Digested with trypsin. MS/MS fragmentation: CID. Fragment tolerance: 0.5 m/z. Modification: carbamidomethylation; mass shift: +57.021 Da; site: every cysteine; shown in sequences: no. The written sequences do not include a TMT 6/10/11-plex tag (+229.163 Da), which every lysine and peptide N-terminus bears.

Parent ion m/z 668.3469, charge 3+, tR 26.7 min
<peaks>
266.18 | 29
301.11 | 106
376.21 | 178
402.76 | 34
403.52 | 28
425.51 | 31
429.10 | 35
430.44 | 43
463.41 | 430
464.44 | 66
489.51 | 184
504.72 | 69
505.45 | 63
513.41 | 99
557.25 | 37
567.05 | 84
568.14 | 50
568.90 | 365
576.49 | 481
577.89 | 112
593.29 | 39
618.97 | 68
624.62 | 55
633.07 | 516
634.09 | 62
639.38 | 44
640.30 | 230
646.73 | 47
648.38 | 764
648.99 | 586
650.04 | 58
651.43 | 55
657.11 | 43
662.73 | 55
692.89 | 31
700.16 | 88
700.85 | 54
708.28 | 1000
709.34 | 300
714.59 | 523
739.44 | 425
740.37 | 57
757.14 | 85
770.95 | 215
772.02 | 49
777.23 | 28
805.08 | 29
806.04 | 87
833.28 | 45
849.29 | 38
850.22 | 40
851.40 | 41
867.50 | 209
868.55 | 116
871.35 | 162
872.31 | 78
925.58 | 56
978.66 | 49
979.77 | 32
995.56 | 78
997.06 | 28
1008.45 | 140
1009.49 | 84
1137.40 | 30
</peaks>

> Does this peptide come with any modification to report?
No, none.

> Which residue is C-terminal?
The residue is lysine (K).

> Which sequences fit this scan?
YAEDYHQQYLSK [very strong, 99%]

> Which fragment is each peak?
[(376.21, "y1"), (463.41, "y2"), (576.49, "y3"), (739.44, "y4"), (867.50, "y5"), (995.56, "y6"), (567.05, "y7++"), (648.38, "y8++"), (806.04, "y11++"), (593.29, "b3"), (708.28, "b4"), (871.35, "b5"), (1008.45, "b6"), (504.72, "b6++"), (568.90, "b7++"), (633.07, "b8++"), (714.59, "b9++"), (489.51, "y6-H2O++"), (464.44, "y2 M+1"), (709.34, "b4 M+1"), (740.37, "y4 M+1"), (868.55, "y5 M+1"), (872.31, "b5 M+1"), (1009.49, "b6 M+1")]

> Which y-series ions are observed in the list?
y1, y2, y3, y4, y5, y6, y7, y8 and y11.

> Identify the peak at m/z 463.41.
m/z 463.41 is due to y2, that is, the last 2 residues (SK), charge 1+.